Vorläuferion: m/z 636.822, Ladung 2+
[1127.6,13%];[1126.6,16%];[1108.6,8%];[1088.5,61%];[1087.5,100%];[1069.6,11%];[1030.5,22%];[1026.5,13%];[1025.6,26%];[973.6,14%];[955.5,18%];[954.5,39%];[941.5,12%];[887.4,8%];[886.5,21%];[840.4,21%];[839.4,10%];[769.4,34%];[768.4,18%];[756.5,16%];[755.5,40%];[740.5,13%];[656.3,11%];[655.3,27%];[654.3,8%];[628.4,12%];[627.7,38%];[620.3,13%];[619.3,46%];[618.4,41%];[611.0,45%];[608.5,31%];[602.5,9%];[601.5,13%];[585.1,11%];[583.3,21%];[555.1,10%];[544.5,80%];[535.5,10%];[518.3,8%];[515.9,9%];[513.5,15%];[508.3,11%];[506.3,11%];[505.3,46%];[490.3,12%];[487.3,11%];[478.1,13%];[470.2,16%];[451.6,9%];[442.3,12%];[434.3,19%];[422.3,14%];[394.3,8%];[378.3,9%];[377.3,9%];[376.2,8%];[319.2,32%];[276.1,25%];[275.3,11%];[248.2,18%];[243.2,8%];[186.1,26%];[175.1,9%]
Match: GKGGSMHIADATK - confident
Modifications: none; Chemical formula: C52H89N17O18S; Monoisotopic mass: 1271.6292 Da; Matched intensity: 66%; Bonds covered: 12 of 12; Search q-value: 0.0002; Stretches of unproven order: none
Interpreted peaks: 248.2 [y2+]; 319.2 [y3+]; 434.3 [y4+]; 505.3 [y5+]; 618.4 [y6+]; 755.5 [y7+]; 378.3 [y7++]; 886.5 [y8+]; 973.6 [y9+]; 1030.5 [y10+]; 515.9 [y10++]; 1087.5 [y11+]; 544.5 [y11++]; 608.5 [y12++]; 186.1 [b2+]; 243.2 [b3+]; 518.3 [b6+]; 655.3 [b7+]; 768.4 [b8+]; 839.4 [b9+]; 954.5 [b10+]; 1025.6 [b11+]; 1126.6 [b12+]; 1108.6 [b12-H2O+]; 490.3 [a6+]; 740.5 [a8+]; 487.3 [y9++ or y5-H2O+]; 627.7 [prec-H2O++]; 506.3 [y5+ M+1]; 656.3 [b7+ M+1]; 756.5 [y7+ M+1]; 887.4 [y8+ M+1]; 1026.5 [b11+ M+1]; 1088.5 [y11+ M+1]; 1127.6 [b12+ M+1]

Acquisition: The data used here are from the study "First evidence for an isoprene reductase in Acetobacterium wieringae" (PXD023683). Conditions of this sample: organism: enrichment culture (Acetobacterium wieringae and Comamonas sp.); material: cells; medium: H2/bicarbonate minimal medium; treatment: no isoprene; time: 10 days. Peptides were produced with trypsin as the protease. Peptides were fragmented with HCD and the spectra were recorded on Orbitrap Fusion Lumos. Fragments were measured at unit resolution, so match them within 0.5 m/z.